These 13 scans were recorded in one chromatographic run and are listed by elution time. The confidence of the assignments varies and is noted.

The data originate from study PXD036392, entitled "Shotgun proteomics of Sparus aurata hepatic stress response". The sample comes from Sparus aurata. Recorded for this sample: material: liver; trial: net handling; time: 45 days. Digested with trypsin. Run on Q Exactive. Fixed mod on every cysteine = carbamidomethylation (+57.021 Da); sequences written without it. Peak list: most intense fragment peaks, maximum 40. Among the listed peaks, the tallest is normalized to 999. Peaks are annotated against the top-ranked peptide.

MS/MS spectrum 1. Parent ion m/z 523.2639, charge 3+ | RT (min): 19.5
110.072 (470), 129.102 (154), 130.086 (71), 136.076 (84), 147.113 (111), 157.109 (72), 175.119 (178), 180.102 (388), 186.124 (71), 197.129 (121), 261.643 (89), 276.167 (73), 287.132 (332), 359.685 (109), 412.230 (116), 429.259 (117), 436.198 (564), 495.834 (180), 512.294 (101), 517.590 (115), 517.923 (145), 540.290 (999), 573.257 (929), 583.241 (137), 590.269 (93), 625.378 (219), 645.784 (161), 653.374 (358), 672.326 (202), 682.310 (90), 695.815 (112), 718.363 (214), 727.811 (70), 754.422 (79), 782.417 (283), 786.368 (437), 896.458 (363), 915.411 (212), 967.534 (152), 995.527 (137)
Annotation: [(110.072, "Imm-H"), (157.109, "y1-H2O"), (175.119, "y1"), (261.643, "b5-H2O++"), (276.167, "y2"), (287.132, "y4++"), (412.230, "b4"), (436.198, "y3"), (512.294, "a5"), (517.590, "precursor-NH3+++"), (517.923, "precursor-NH3+++ isotope"), (540.290, "b5"), (573.257, "y4"), (625.378, "a6"), (653.374, "b6"), (672.326, "y5"), (754.422, "a7"), (782.417, "b7"), (786.368, "y6"), (896.458, "b8"), (915.411, "y7"), (967.534, "a9"), (995.527, "b9")]
Sequences that fit:
* RPASQIENVHCTR | high, 99%
Calculated mass: 1566.7685 Da; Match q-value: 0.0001; Order taken from the database: R1-S4

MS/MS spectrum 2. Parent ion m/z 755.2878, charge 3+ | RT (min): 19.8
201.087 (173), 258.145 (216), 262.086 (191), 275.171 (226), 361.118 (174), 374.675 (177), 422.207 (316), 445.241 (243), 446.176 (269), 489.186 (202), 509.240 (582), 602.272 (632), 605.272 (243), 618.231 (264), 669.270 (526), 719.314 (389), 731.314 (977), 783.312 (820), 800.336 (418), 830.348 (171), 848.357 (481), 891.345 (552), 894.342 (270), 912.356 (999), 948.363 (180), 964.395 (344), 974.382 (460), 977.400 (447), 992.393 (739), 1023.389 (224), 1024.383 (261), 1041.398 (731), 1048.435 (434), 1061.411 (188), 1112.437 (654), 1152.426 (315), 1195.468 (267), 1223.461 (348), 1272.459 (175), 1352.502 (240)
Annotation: [(201.087, "int AE"), (258.145, "y2-NH3"), (262.086, "int CT"), (275.171, "y2"), (361.118, "int CAE"), (422.207, "y3"), (445.241, "y4-CH4SO"), (446.176, "b7++"), (489.186, "int CRGD"), (509.240, "y4"), (602.272, "b5"), (605.272, "y5-CH4SO"), (669.270, "y5"), (719.314, "y6-CH4SO"), (731.314, "b6"), (783.312, "y6"), (848.357, "y7-CH4SO"), (891.345, "b7"), (894.342, "y7-H2O"), (912.356, "y7"), (964.395, "a8"), (974.382, "b8-H2O"), (977.400, "y8-CH4SO"), (992.393, "b8"), (1023.389, "y8-H2O"), (1041.398, "y8"), (1048.435, "y9-CH4SO"), (1112.437, "y9"), (1152.426, "b9"), (1195.468, "a10"), (1223.461, "b10"), (1272.459, "y10"), (1352.502, "b11")]
Sequences that fit:
* LCRGDECTCAEENCSM(+15.99)QK | high, 99%
Calculated mass: 2262.8432 Da; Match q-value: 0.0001; Order taken from the database: L1-D5, Q17-K18

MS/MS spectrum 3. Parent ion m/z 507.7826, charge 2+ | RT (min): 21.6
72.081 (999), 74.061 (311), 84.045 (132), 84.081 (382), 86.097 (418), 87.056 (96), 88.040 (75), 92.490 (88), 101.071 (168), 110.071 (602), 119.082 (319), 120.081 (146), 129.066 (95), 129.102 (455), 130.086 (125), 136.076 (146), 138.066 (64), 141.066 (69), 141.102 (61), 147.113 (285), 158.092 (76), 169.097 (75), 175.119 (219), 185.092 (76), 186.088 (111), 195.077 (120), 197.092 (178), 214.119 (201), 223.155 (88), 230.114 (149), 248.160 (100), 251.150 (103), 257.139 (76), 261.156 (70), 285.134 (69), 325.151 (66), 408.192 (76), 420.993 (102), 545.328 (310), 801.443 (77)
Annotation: [(72.081, "Imm-V"), (74.061, "Imm-T"), (84.045, "Imm-Q-NH3"), (84.081, "Imm-K-NH3"), (86.097, "Imm-L/I"), (87.056, "Imm-N"), (101.071, "Imm-Q"), (129.102, "y1-H2O"), (130.086, "y1-NH3"), (147.113, "y1"), (197.092, "b2-NH3"), (214.119, "b2"), (248.160, "y2"), (325.151, "b4-NH3"), (545.328, "y5"), (801.443, "y8")]
Sequences that fit:
* VNAGQPSITK | fairly high, 90%
Calculated mass: 1013.5506 Da; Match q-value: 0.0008; Order taken from the database: V1-N2, A3-Q5, P6-I8

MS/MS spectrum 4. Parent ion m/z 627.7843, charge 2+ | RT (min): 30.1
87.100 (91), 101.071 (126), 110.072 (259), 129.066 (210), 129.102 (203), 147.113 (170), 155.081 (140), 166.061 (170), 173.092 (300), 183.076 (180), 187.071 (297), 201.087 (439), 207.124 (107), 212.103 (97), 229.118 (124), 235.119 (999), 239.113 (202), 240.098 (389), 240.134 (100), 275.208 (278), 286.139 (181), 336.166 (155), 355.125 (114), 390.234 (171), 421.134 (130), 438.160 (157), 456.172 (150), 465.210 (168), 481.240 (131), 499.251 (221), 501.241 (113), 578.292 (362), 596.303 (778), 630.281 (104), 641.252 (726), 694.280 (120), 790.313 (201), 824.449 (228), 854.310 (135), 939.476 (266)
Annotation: [(101.071, "a1"), (110.072, "Imm-H"), (239.113, "b2-H2O"), (240.098, "b2-NH3"), (336.166, "int PHT"), (355.125, "b3-NH3"), (456.172, "b4-NH3"), (465.210, "int PHTE"), (481.240, "y4-H2O"), (499.251, "y4"), (578.292, "y5-H2O"), (596.303, "y5"), (641.252, "b6-H2O")]
Sequences that fit:
* QQDTADPHTEL | low, 60%

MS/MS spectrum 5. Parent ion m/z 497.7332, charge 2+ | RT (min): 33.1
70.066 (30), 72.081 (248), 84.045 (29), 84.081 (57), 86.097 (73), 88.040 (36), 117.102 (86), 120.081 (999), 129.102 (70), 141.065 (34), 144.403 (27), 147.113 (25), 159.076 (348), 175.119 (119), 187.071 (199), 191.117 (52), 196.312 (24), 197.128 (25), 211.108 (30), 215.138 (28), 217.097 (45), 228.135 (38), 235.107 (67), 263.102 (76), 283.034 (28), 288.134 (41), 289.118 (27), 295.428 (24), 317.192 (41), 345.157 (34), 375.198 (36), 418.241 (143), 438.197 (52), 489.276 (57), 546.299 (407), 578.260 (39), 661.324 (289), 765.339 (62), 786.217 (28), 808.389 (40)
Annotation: [(88.040, "a1"), (120.081, "Imm-F"), (159.076, "a2"), (175.119, "y1"), (187.071, "b2"), (235.107, "int FD-CO"), (263.102, "int FD"), (317.192, "y3"), (418.241, "y4"), (489.276, "y5"), (546.299, "y6"), (661.324, "y7"), (808.389, "y8")]
Sequences that fit:
* DAFDGATAAR | high, 99%
Calculated mass: 993.4516 Da; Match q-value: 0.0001; Order taken from the database: D1-A2

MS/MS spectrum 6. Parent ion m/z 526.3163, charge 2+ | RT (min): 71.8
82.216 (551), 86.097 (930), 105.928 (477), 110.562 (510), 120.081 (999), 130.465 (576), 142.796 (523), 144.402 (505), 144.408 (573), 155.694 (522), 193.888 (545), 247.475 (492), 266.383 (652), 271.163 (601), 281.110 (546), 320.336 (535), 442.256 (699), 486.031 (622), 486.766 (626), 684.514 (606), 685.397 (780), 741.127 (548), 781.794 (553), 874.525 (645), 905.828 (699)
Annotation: [(86.097, "Imm-L/I"), (685.397, "y6")]
Sequences that fit:
* GVPIQGPQKK | low, 60%

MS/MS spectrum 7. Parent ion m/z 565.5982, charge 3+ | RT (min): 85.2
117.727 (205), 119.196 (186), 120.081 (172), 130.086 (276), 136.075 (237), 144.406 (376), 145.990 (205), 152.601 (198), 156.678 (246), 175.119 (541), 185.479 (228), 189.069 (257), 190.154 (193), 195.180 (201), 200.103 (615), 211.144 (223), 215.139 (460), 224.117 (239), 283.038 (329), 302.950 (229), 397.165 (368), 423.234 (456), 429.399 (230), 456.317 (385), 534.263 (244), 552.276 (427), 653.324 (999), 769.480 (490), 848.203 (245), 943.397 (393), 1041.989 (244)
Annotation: [(120.081, "Imm-F"), (175.119, "y1"), (397.165, "b3"), (423.234, "y3"), (534.263, "y4-H2O"), (552.276, "y4"), (653.324, "y5"), (943.397, "b8")]
Sequences that fit:
* VCHLMGMNVTEFTR | fairly high, 90%
Calculated mass: 1693.7739 Da; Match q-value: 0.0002; Order taken from the database: V1-H3, L4-N8, F12-T13

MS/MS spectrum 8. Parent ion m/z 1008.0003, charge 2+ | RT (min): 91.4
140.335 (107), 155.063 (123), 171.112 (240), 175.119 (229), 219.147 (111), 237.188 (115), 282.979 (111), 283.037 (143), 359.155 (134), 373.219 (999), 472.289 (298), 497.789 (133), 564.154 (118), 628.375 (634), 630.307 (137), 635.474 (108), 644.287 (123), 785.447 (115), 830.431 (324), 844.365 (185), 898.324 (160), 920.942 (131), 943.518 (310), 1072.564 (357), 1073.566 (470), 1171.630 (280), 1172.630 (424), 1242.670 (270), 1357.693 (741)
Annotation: [(171.112, "b2"), (175.119, "y1"), (359.155, "int DSGV"), (373.219, "y3"), (472.289, "y4"), (628.375, "y6"), (830.431, "y8"), (844.365, "b9"), (943.518, "y9"), (1072.564, "y10"), (1073.566, "y10 isotope"), (1171.630, "y11"), (1242.670, "y12"), (1357.693, "y13")]
Sequences that fit:
* VAEDSGVDAVELSDGVVPTR | high, 99%
Calculated mass: 2013.9855 Da; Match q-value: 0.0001; Order taken from the database: V1-A2, E3-V7, S13-D14, G15-V16, P18-T19

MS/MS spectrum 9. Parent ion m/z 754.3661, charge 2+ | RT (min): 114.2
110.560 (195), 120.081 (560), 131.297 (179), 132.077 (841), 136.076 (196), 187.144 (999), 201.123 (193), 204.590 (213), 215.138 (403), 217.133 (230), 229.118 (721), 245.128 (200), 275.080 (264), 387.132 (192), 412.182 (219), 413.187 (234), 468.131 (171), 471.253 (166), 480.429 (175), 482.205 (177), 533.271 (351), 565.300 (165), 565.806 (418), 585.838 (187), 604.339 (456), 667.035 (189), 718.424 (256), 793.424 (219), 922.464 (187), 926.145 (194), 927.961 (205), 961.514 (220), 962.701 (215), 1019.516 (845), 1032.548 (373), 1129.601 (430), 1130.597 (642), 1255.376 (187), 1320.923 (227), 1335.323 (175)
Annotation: [(120.081, "Imm-F"), (187.144, "a2"), (215.138, "b2"), (387.132, "int CPE"), (533.271, "y4"), (793.424, "y6"), (922.464, "y7"), (1019.516, "y8")]
Sequences that fit:
* TLNCPELFAEWK | fairly high, 90%
Calculated mass: 1506.7177 Da; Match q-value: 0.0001; Order taken from the database: T1-L2, N3-C4, L7-F8, A9-K12

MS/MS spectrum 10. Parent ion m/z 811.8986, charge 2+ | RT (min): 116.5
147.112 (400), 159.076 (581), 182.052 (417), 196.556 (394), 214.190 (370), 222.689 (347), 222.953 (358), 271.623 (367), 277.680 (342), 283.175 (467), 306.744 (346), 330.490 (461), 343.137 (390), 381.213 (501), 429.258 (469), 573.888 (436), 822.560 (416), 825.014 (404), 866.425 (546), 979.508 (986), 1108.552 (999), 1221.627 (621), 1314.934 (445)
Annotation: [(147.112, "y1"), (159.076, "a2"), (381.213, "y3"), (866.425, "y7"), (979.508, "y8"), (1108.552, "y9"), (1221.627, "y10")]
Sequences that fit:
* DAGGTLELEDLQSFK | fairly high, 90%
Calculated mass: 1621.7835 Da; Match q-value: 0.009; Order taken from the database: D1-T5, E9-Q12, S13-F14

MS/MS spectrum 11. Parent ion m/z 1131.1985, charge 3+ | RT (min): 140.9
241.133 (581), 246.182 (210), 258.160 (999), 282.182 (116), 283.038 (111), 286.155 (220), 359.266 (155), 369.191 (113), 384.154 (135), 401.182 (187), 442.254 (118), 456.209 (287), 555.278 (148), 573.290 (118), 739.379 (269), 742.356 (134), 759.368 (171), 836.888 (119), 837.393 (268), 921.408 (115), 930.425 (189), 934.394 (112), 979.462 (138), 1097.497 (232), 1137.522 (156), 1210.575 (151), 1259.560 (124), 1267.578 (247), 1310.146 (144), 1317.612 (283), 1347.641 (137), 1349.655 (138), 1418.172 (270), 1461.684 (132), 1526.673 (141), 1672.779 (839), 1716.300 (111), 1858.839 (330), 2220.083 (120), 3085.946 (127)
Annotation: [(246.182, "y2"), (258.160, "a2"), (286.155, "b2"), (359.266, "y3"), (401.182, "b3"), (739.379, "y6"), (759.368, "b7"), (836.888, "y14++"), (921.408, "y16-NH3++"), (979.462, "y17++"), (1097.497, "y9"), (1210.575, "y10"), (1267.578, "y22++"), (1347.641, "y11"), (1461.684, "y12"), (1672.779, "y14"), (1858.839, "y16")]
Sequences that fit:
* WVDGTSLVGGFWEVGEPNNHINEDCGYIVK | fairly high, 90%
Calculated mass: 3390.5615 Da; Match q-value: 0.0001; Order taken from the database: W1-V2, G4-L7, G9-E13, G15-E16, P17-N18, N22-D24, C25-Y27, V29-K30

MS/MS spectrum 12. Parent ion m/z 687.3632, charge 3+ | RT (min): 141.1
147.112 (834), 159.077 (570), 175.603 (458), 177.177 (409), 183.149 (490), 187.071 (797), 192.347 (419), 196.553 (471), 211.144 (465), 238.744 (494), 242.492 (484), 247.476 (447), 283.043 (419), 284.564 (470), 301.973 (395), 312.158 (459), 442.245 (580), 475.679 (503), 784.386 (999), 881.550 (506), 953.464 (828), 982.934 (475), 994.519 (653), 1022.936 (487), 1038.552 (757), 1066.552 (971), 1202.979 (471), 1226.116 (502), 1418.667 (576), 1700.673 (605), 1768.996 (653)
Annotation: [(147.112, "y1"), (159.077, "a2"), (187.071, "b2"), (784.386, "y6"), (953.464, "b9"), (994.519, "y8"), (1038.552, "a10"), (1066.552, "b10")]
Sequences that fit:
* GEDLADRPVIPLFDEFVK | fairly high, 90%
Calculated mass: 2059.0626 Da; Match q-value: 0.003; Order taken from the database: G1-E2, D3-V9, P11-L12, F13-V17

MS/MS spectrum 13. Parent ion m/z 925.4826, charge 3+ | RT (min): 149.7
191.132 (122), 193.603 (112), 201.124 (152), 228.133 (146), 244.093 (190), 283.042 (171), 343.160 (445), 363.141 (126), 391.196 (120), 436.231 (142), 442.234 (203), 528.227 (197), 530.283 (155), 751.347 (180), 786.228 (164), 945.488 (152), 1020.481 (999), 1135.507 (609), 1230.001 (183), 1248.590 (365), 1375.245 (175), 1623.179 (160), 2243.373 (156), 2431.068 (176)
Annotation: [(201.124, "b2"), (228.133, "int LN"), (343.160, "int LND"), (751.347, "y7"), (1020.481, "y10"), (1135.507, "y11"), (1248.590, "y12")]
Sequences that fit:
* ISEDITVTLVLNDILDPTADDVTSSK | low, 60%